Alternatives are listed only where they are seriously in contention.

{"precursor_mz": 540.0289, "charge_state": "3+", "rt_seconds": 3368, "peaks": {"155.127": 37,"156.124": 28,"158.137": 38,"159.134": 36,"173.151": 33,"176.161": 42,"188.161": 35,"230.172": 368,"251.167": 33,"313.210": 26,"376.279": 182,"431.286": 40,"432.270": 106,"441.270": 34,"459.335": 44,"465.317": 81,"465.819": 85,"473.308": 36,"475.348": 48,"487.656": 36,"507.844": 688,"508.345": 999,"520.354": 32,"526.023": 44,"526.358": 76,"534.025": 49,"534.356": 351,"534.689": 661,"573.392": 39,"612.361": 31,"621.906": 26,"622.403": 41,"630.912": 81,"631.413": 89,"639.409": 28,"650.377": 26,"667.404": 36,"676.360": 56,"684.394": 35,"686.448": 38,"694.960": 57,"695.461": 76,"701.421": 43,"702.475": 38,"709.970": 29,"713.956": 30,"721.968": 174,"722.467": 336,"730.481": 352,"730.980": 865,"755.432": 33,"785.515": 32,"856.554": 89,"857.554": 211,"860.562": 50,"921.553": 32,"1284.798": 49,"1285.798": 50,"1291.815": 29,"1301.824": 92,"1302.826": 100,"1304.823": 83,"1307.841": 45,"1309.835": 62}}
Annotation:
mz,ion
376.28,y1 +K[TMT6plex]
459.34,y4^2 +AIK[TMT6plex]
573.39,y6^2 +VE
473.31,b2 +[TMT6plex]-SR
701.42,b4 +VE
621.91,b7^2 +AIK[TMT6plex]
684.39,b4-NH3
755.43,b5-NH3
534.03,p-H2O^3
534.36,p-NH3^3
230.17,intact tag
534.69,p-NH3^3+i
Possible identities: {"[TMT6plex]-SRVEAIK[TMT6plex]K[TMT6plex]": 0.90}
Modifications: a TMT 6/10/11-plex tag on the N-terminus, a TMT 6/10/11-plex tag on K7 and a TMT 6/10/11-plex tag on K8 | Elemental formula: C64[13C]12H135N16[15N]3O18 | Monoisotopic mass: 1617.0546 Da | Precursor error: +6.3 ppm | Share of listed intensity explained: 24% | Backbone bonds with an ion: 3 of 7 | Source protein: Chaperonin GroEL (groEL, B8FNT7) | Position in protein: 342-349 | Neutral mass: 1617.065 Da | Order not fixed by the main ion series: S1-R2, V3-E4, A5-K7

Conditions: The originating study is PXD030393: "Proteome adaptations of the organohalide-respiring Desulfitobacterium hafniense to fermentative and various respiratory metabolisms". The biological material was derived from Desulfitobacterium hafniense DCB-2. Enzymatic digestion was performed using trypsin. Acquired on Orbitrap Fusion Lumos with HCD.